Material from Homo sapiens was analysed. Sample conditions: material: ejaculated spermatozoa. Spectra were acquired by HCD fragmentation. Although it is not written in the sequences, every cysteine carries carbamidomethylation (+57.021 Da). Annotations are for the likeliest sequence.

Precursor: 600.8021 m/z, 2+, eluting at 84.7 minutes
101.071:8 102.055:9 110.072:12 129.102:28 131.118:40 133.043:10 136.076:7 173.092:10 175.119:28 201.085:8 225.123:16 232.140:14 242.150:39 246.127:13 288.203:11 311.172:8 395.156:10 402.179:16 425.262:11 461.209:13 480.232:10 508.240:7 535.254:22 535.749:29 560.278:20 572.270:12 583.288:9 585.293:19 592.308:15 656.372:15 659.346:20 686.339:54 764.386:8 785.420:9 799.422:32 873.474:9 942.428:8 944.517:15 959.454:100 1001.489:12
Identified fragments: {"959.454": "y7", "686.339": "y5", "242.150": "b2", "799.422": "y6", "535.749": "y8-NH3(2+)", "175.119": "y1", "535.254": "y8-H2O(2+)", "585.293": "y4", "225.123": "b2-NH3", "402.179": "b3", "110.072": "H immonium", "288.203": "y2", "425.262": "y3", "480.232": "y7(2+)", "133.043": "C(cam) immonium", "101.071": "Q immonium", "942.428": "y7-NH3"}
Possible identities:
1. LQCITCHLR (0.99)
Calculated monoisotopic mass: 1199.5903 Da
Error: -0.6 ppm
Matched intensity: 58%
Bond coverage: 7 of 8
Species: Homo sapiens
Measured neutral mass: 1199.590 Da
Order not fixed by the main ion series: L1-Q2